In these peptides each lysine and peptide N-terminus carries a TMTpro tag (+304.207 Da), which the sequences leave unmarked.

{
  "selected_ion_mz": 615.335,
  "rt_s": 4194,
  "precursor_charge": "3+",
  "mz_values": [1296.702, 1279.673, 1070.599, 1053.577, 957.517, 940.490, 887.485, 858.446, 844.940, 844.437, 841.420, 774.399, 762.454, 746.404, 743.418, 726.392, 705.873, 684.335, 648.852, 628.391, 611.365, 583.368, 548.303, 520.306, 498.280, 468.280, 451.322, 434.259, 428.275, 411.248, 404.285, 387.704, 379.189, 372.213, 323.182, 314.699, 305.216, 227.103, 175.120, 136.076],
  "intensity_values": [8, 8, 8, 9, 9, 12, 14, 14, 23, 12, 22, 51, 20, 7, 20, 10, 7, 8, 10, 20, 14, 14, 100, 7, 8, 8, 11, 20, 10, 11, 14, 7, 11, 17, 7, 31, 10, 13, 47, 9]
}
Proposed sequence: ENPELVDDLSPRR (confidence 99%)
Chemical formula: C72[13C]7H131N21[15N]2O27
Theoretical neutral mass: 1842.9760 Da
Intensity explained: 78%
Backbone bonds with an ion: 9 of 12
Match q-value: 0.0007
Source protein: Protein piccolo (Pclo, Q9QYX7)
Position in protein: 1430-1442
Order taken from the database: P3-E4, L9-S10, P11-R12
Annotated peaks:
175.120 → y1
227.103 → int. PE
305.216 → whole tag
314.699 → y5^2
372.213 → y6^2
411.248 → y3-17
428.275 → y3
434.259 → b1
498.280 → y4-17
520.306 → a2
548.303 → b2
611.365 → y5-17
628.391 → y5
648.852 → y11^2
705.873 → y12^2
726.392 → y6-17
743.418 → y6
746.404 → a4
774.399 → b4
841.420 → y7-17
858.446 → y7
887.485 → b5
940.490 → y8-17
957.517 → y8
1053.577 → y9-17
1070.599 → y9
1279.673 → y11-17
1296.702 → y11

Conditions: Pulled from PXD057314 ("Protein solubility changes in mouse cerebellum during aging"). The sample was taken from Mus musculus. Sample details: run type: fraction series; material: cerebellum; fraction: 30. Proteolysis was carried out with trypsin. Data were collected with HCD fragmentation on Orbitrap Exploris 480.